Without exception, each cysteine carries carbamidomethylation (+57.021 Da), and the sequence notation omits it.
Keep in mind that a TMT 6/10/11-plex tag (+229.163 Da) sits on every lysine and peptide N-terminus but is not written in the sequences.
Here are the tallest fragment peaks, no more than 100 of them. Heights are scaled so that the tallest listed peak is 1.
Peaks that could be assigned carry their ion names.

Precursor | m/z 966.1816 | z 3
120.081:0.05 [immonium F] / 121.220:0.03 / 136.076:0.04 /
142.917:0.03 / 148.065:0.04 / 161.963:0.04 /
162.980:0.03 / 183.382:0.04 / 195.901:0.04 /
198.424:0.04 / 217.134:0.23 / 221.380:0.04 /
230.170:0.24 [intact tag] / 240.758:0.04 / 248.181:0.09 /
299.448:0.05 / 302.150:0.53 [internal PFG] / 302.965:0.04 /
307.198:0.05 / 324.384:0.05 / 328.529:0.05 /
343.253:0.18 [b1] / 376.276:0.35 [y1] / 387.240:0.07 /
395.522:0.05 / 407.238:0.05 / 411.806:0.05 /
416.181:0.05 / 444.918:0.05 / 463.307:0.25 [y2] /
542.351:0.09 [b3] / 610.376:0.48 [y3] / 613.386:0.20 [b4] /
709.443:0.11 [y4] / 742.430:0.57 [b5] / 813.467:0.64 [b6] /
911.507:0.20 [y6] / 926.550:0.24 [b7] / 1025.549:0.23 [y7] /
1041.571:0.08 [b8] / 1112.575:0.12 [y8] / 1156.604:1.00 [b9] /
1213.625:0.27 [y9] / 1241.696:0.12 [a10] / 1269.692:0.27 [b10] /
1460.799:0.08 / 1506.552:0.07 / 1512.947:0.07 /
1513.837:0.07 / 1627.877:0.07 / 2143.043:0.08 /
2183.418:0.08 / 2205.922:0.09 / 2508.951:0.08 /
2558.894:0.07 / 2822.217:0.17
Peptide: LQAAEAIDDIPFGITSNSDVFSK [99%]
Modifications: only the fixed ones
Elemental formula: C124[13C]8H208N28[15N]2O42
Monoisotopic mass: 2895.5271 Da
Precursor error: -1.4 ppm
Share of listed intensity explained: 73%
Backbone bonds with an ion: 17 of 22
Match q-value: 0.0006
Protein match: Protein disulfide-isomerase (P4HB, P07237)
Position in protein: 173-195
Taxon: Homo sapiens
Neutral mass: 2895.523 Da
Order not shown by the fragments: Q2-A3, P11-I14, S18-D19

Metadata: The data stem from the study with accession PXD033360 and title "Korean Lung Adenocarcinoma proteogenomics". The sample was taken from Homo sapiens. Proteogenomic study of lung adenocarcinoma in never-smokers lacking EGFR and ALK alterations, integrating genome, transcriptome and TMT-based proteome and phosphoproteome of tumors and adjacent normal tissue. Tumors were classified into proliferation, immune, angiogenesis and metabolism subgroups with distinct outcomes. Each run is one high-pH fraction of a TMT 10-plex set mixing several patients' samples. Experimental condition: material: lung tissue; clinical group: never-smoker lung adenocarcinoma without EGFR or ALK alteration; extract: tryptic peptides, high-pH reversed-phase fraction, global proteome; fraction: 12. Peptides were produced with trypsin as the protease. Mass spectrometer: Q Exactive. Fragmentation method: HCD.